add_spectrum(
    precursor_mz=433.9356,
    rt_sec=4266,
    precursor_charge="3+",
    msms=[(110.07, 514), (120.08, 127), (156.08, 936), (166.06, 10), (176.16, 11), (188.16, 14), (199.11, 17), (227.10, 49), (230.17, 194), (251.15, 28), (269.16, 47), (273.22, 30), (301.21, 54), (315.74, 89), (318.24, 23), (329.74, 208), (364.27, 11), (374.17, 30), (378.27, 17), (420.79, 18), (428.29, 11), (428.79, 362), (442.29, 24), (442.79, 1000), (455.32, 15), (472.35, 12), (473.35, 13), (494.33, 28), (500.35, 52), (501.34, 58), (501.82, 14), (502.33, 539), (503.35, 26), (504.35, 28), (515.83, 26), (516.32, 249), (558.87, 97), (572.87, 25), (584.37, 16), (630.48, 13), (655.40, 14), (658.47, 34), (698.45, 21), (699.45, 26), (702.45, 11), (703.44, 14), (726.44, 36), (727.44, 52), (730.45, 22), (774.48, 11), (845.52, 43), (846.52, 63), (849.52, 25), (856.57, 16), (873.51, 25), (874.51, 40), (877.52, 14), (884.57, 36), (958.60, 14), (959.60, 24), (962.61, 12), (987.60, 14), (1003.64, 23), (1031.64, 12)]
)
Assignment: (tmt)-AK(tmt)PEFLH
Confidence: 0.95
Modified residues: a TMT 6/10/11-plex tag on the N-terminus and a TMT 6/10/11-plex tag on K2; Molecular formula: C56[13C]8H100N12[15N]2O14; Calculated monoisotopic mass: 1298.7753 Da; Precursor error: +7.5 ppm; Cleavages seen: 6 of 6; Protein match: Serine--tRNA ligase (serS, B8FXX3); Measured neutral mass: 1298.785 Da; Peptide ends: one end was not made by the enzyme; Order not shown by the fragments: none
Fragment annotation: 110.07 = imm. H, 120.08 = imm. F, 156.08 = y1, 199.11 = internal-PE-CO, 227.10 = internal-PE, 230.17 = whole tag, 251.15 = y2-H2O, 269.16 = y2, 273.22 = a1, 301.21 = b1, 329.74 = b2²⁺, 374.17 = internal-PEF, 378.27 = b3²⁺, 442.79 = b4²⁺, 455.32 = internal-K(tmt)P, 516.32 = b5²⁺, 572.87 = b6²⁺, 584.37 = internal-K(tmt)PE, 630.48 = a2, 658.47 = b2, 856.57 = a4, 884.57 = b4, 1003.64 = a5, 1031.64 = b5

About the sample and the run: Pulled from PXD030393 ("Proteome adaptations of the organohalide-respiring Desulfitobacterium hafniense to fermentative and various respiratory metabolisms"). Species sampled: Desulfitobacterium hafniense DCB-2. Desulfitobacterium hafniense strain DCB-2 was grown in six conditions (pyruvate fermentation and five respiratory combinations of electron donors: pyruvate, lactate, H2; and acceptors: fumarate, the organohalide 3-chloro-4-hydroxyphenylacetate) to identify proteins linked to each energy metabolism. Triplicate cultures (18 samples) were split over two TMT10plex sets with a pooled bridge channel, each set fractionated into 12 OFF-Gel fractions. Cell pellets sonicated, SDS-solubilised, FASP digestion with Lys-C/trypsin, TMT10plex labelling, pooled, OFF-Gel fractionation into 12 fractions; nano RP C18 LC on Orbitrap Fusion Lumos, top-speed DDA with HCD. Sample conditions: strain: DCB-2; material: cells; extract: OFF-Gel peptide fraction; fraction: 10. For digestion, trypsin was used. Spectra were acquired by HCD fragmentation; the instrument was Orbitrap Fusion Lumos.